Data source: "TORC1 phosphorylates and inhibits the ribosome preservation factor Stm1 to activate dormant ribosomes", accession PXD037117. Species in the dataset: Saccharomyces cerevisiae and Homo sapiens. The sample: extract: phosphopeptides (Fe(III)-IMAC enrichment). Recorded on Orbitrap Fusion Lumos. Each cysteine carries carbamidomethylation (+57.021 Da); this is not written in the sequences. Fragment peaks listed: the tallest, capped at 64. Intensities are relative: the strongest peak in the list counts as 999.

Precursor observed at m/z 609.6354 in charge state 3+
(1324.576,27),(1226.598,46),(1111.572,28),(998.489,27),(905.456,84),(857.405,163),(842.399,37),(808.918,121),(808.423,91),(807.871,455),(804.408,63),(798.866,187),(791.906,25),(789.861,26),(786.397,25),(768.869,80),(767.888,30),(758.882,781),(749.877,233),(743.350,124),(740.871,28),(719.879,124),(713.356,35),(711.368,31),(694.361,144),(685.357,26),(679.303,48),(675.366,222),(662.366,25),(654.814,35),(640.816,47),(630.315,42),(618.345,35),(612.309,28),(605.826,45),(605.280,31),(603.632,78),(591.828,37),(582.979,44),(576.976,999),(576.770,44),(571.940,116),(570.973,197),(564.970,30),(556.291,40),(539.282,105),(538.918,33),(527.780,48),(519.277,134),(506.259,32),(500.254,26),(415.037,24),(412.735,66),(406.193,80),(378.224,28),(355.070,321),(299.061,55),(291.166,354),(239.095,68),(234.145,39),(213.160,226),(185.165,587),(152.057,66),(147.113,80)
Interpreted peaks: 147.11 y1, 185.17 a2, 213.16 b2, 234.15 y2, 291.17 y3, 378.22 b6++, 406.19 y4, 412.74 b7-H3PO4++, 519.28 y5, 527.78 b9-H3PO4++, 538.92 y14+++, 556.29 b10-H3PO4++, 571.94 y15+++, 576.77 b9++, 576.98 prec-H3PO4+++, 603.63 prec-H2O+++, 605.28 b10++, 605.83 b11-H3PO4++, 618.35 y6, 630.32 y12-H3PO4++, 654.81 b11++, 662.37 b12-H3PO4++, 675.37 y7, 679.30 y12++, 694.36 y13-H3PO4++, 719.88 b13-H3PO4++, 743.35 y13++, 758.88 y14-H3PO4++, 768.87 b13++, 786.40 y8-H2O, 791.91 b15-H3PO4++, 798.87 y14-H2O++, 804.41 y8, 807.87 y14++, 808.42 y15-H3PO4++, 808.92 y15-H3PO4++ M+1, 857.41 y15++, 905.46 y9, 1111.57 b10-H3PO4
Sequence: LVEKRES(ph)TEGVLDGSK, probability 0.99
PTMs: phosphorylation on S7
Theoretical neutral mass: 1825.8823 Da
Bond coverage: 14 of 15
Measured neutral mass: 1825.884 Da
Order not shown by the fragments: R5-E6